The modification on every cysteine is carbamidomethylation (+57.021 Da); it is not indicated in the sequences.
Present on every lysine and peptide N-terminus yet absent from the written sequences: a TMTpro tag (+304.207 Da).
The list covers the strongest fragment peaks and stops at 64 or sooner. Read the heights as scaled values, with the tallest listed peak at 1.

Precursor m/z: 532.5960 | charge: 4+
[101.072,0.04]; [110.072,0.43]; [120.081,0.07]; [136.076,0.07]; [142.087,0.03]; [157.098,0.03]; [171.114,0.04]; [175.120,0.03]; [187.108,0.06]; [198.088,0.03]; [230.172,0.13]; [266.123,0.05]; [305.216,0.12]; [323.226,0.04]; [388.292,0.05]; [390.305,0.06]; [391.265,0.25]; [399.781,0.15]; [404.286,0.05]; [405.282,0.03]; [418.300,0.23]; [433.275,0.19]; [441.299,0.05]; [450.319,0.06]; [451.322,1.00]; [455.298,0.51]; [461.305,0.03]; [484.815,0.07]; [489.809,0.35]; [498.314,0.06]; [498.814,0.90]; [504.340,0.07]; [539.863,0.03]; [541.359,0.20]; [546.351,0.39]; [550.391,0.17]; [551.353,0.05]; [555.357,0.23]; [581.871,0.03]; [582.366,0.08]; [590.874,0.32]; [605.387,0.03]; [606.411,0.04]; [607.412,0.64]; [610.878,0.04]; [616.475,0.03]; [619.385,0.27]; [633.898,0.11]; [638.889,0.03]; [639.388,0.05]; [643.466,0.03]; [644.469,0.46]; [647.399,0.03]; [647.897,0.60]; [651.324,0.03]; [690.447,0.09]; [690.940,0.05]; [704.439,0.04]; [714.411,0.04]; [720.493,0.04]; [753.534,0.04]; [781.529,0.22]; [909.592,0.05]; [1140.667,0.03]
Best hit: LLIHQSLAGGIIGVK
Match probability: 0.99
Modifications: only the fixed ones
Monoisotopic mass: 2126.3436 Da
Explained intensity: 79%
Source protein: Heterogeneous nuclear ribonucleoprotein K (Hnrnpk, P61979)
Residues: 149-163
Species: Mus musculus
Measured neutral mass: 2126.355 Da
Order not fixed by the main ion series: none
Annotated peaks: 101.072: Imm-Q, 110.072: Imm-H, 157.098: int GV, 171.114: int GI, 266.123: int HQ, 305.216: cleaved tag, 390.305: a1+, 391.265: b4++, 418.300: b1+, 451.322: y1+, 455.298: b5++, 489.809: b6-H2O++, 498.814: b6++, 546.351: b7-H2O++, 550.391: y2+, 555.357: b7++, 581.871: b8-H2O++, 582.366: b8-NH3++, 590.874: b8++, 607.412: y3+, 610.878: b9-NH3++, 616.475: a3+, 619.385: b9++, 638.889: b10-H2O++, 639.388: b10-NH3++, 644.469: b3+, 647.897: b10++, 704.439: b11++, 720.493: y4+, 753.534: a4+, 781.529: b4+, 909.592: b5+

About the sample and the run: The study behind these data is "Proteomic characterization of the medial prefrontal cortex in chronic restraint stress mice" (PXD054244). organism=Mus musculus. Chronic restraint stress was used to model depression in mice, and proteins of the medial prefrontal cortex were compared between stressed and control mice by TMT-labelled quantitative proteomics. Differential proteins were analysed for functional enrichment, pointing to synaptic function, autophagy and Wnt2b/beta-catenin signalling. Sample details: material: medial prefrontal cortex. Digest: trypsin. The measurements were made on Orbitrap Fusion Lumos.